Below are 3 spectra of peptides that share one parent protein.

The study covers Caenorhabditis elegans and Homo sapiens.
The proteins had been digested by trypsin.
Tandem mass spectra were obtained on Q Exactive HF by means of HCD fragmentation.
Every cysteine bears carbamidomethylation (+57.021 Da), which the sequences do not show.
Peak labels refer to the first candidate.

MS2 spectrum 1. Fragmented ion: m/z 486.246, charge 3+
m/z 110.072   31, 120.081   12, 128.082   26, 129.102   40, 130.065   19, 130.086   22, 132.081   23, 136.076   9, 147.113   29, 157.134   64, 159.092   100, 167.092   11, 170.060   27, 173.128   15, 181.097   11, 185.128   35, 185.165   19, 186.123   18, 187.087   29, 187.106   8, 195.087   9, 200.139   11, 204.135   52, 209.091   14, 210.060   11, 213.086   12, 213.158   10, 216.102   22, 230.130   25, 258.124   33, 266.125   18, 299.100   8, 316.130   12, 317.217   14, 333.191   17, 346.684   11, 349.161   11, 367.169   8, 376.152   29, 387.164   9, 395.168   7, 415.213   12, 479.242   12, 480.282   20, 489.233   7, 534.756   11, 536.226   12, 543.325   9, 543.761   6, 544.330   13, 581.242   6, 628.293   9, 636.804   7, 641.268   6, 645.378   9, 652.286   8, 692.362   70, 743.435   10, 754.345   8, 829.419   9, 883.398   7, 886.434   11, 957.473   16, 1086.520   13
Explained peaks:
* 147.11 = y1 +K
* 204.14 = y2 +G
* 317.22 = y3 +L
* 480.28 = y4 +Y
* 692.36 = y6 +PD
* 346.68 = y6++
* 829.42 = y7 +H
* 415.21 = y7++
* 886.43 = y8 +G
* 957.47 = y9 +A
* 479.24 = y9++
* 1086.52 = y10 +E
* 543.76 = y10++
* 636.80 = y11++ +W
* 185.13 = b2 +IA
* 129.10 = y1-H2O
* 130.09 = y1-NH3
* 186.12 = y2-H2O
* 187.11 = y2-NH3
* 534.76 = y10-H2O++
* 628.29 = y11-NH3++
* 157.13 = a2
* 167.09 = internal GH-CO
* 195.09 = internal GH
* 213.09 = internal PD
* 230.13 = internal AW-CO
* 258.12 = internal AW
* 266.13 = internal AGH
* 316.13 = internal WE
* 376.15 = internal PDY
* 387.16 = internal AWE
* 395.17 = internal EAGH
* 489.23 = internal PDYL
* 110.07 = imm(H)
* 136.08 = imm(Y)
* 159.09 = imm(W)
Suggested sequence: IAWEAGHPDYLGK (0.99)

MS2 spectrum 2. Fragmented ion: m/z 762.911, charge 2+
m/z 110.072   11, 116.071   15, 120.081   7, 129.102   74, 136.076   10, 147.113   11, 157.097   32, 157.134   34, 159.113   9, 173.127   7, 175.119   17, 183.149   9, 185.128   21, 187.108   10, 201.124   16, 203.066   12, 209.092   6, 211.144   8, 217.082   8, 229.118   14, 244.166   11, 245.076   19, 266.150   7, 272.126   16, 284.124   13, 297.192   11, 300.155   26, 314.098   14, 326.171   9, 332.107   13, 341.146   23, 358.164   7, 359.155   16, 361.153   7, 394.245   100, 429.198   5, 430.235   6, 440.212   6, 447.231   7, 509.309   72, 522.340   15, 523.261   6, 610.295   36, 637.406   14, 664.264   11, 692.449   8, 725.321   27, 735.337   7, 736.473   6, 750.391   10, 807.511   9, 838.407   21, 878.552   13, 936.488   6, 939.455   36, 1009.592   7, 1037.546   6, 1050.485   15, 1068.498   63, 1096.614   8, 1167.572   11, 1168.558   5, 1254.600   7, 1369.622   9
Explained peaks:
* 116.07 = y1 +P
* 244.17 = y2 +K
* 509.31 = y5 +PPA
* 637.41 = y6 +K
* 736.47 = y7 +V
* 807.51 = y8 +A
* 878.55 = y9 +A
* 1009.59 = y10 +M
* 1096.61 = y11 +S
* 185.13 = b2 +AL
* 300.16 = b3 +D
* 429.20 = b4 +E
* 297.19 = y3-H2O
* 394.25 = y4-H2O
* 157.13 = a2
* 266.15 = internal PPA
* 314.10 = internal DES-H2O
* 332.11 = internal DES
* 358.16 = internal LDE
* 361.15 = internal SMAA
Suggested sequence: ALDESMAAVKPPAKP (0.99)

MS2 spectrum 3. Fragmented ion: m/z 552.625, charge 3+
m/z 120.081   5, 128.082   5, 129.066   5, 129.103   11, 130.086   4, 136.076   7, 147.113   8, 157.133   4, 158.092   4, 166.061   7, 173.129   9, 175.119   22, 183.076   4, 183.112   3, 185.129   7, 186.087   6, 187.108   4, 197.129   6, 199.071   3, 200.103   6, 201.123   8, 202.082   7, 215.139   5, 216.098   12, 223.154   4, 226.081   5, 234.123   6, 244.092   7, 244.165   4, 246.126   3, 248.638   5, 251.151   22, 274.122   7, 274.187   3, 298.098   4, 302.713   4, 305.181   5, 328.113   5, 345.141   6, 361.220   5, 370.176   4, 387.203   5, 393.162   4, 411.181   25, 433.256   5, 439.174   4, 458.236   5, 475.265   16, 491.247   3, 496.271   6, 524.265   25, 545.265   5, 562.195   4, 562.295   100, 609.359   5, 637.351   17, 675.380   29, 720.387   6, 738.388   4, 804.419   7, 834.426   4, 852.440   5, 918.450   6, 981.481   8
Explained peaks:
* 175.12 = y1 +R
* 274.19 = y2 +V
* 361.22 = y3 +S
* 475.27 = y4 +N
* 562.30 = y5 +S
* 675.38 = y6 +I
* 804.42 = y7 +E
* 251.15 = b2 +IH
* 411.18 = b3 +C
* 524.27 = b4 +L
* 637.35 = b5 +I
* 852.44 = b7 +TN
* 981.48 = b8 +E
* 491.25 = b8++
* 158.09 = y1-NH3
* 458.24 = y4-NH3
* 545.27 = y5-NH3
* 720.39 = b6-H2O
* 834.43 = b7-H2O
* 223.15 = a2
* 496.27 = a4
* 609.36 = a5
* 173.13 = internal IS-CO
* 183.11 = internal IS-H2O
* 187.11 = internal SV
* 197.13 = internal IT-H2O
* 201.12 = internal IS
* 202.08 = internal SN
* 215.14 = internal IT
* 216.10 = internal TN
* 226.08 = internal NE-H2O
* 244.09 = internal NE
* 246.13 = internal CL-CO
* 274.12 = internal CL
* 298.10 = internal HC
* 345.14 = internal TNE
* 387.20 = internal CLI
Suggested sequence: IHCLITNEISNSVR (0.99)

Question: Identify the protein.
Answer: glycogenin glucosyltransferase (gyg-2, O45819, Caenorhabditis elegans).

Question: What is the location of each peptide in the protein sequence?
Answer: IHCLITNEISNSVR (34-47), IAWEAGHPDYLGK (265-277), ALDESMAAVKPPAKP (286-300).

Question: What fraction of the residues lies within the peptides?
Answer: 42/300 residues (14%).